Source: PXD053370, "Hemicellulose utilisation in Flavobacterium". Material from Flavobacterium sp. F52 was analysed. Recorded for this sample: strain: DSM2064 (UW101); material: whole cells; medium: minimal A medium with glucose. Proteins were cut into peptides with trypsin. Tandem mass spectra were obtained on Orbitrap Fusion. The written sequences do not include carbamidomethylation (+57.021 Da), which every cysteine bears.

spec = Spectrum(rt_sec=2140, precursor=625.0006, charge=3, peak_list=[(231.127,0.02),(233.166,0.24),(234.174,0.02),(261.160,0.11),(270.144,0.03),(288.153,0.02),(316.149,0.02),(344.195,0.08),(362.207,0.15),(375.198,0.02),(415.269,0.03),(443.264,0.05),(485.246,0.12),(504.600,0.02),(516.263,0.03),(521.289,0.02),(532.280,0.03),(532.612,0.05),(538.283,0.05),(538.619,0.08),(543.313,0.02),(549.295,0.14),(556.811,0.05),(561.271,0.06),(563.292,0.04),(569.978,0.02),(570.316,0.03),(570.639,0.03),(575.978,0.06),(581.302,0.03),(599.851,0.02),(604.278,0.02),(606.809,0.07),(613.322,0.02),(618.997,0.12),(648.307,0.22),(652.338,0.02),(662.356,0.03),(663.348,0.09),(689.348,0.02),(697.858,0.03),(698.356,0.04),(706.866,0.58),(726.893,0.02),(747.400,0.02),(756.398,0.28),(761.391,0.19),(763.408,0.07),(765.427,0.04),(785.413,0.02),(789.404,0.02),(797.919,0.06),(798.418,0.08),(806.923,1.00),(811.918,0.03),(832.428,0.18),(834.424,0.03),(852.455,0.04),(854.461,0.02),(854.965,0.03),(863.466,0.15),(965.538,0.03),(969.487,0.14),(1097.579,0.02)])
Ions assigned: 375.20 y3 +AER | 561.27 y4 +W | 648.31 y5 +S | 761.39 y6 +I | 832.43 y7 +A | 969.49 y8 +H | 485.25 y8(2+) | 1097.58 y9 +K | 549.30 y9(2+) | 606.81 y10(2+) +D | 663.35 y11(2+) +L | 706.87 y12(2+) +S | 756.40 y13(2+) +V | 504.60 y13(3+) | 806.92 y14(2+) +T | 538.28 y14(3+) | 863.47 y15(2+) +L | 575.98 y15(3+) | 261.16 b2 +FL | 362.21 b3 +T | 521.29 b9(2+) | 556.81 b10(2+) +A | 697.86 y12-H2O(2+) | 698.36 y12-NH3(2+) | 747.40 y13-H2O(2+) | 797.92 y14-H2O(2+) | 798.42 y14-NH3(2+) | 854.46 y15-H2O(2+) | 344.20 b3-H2O | 443.26 b4-H2O | 233.17 a2 | 619.00 parent-H2O(3+) | 270.14 int TVS-H2O | 288.15 int TVS | 316.15 int SLD | 538.62 y14(3+) M+1 | 854.97 y15-H2O(2+) M+1
Likeliest peptide: FLTVSLDKHAISWAER 99%
Theoretical neutral mass: 1871.9894 Da
Precursor error: -5.0 ppm
Matched intensity: 86%
Cleavages seen: 13 of 15
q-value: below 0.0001
Measured neutral mass: 1871.980 Da
Order not shown by the fragments: A14-R16